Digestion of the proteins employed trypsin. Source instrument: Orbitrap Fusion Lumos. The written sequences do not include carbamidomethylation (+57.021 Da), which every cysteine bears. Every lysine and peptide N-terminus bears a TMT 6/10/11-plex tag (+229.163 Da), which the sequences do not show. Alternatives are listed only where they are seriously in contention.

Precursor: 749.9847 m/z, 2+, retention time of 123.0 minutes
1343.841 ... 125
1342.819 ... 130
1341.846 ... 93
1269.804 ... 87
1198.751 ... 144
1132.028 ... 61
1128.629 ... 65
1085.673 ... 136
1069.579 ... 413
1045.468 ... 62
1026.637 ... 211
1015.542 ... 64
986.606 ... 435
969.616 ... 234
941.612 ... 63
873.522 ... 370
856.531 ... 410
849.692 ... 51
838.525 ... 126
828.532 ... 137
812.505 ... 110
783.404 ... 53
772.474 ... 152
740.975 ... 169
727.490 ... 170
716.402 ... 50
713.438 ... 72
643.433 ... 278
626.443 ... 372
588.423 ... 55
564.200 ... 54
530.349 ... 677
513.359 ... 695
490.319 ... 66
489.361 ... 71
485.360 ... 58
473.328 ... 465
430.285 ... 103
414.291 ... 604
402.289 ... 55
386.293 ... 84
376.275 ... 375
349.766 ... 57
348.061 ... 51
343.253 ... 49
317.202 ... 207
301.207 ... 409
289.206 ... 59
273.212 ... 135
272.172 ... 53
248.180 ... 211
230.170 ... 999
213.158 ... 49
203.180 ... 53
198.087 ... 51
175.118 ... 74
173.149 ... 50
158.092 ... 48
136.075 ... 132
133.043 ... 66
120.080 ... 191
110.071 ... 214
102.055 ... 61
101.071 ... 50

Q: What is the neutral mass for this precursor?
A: 1497.955 Da, the result of (m/z minus 1.00728) times 2.

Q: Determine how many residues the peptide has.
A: Peptide length = 10 residues.

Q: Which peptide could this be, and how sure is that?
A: ALVLTEIGPK
Match confidence: very strong, 99%
Could also be: -

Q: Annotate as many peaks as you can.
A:
  102.06 imm E
  213.16 internal-LV
  230.17 whole tag
  273.21 a1
  301.21 b1
  376.28 y1
  386.29 a2
  414.29 b2
  473.33 y2
  485.36 a3
  513.36 b3
  530.35 y3
  626.44 b4
  643.43 y4
  727.49 b5
  740.98 p-H2O²⁺
  772.47 y5
  828.53 a6
  838.53 b6-H2O
  856.53 b6
  873.52 y6
  969.62 b7
  986.61 y7
  1026.64 b8
  1085.67 y8
  1198.75 y9

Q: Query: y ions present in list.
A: y1, y2, y3, y4, y5, y6, y7, y8 and y9.

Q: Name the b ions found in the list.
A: b1, b2, b3, b4, b5, b6, b7 and b8.

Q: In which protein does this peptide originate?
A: Inositol-1-monophosphatase (IMPA2, A0ABI7WB41), residues 190 to 199.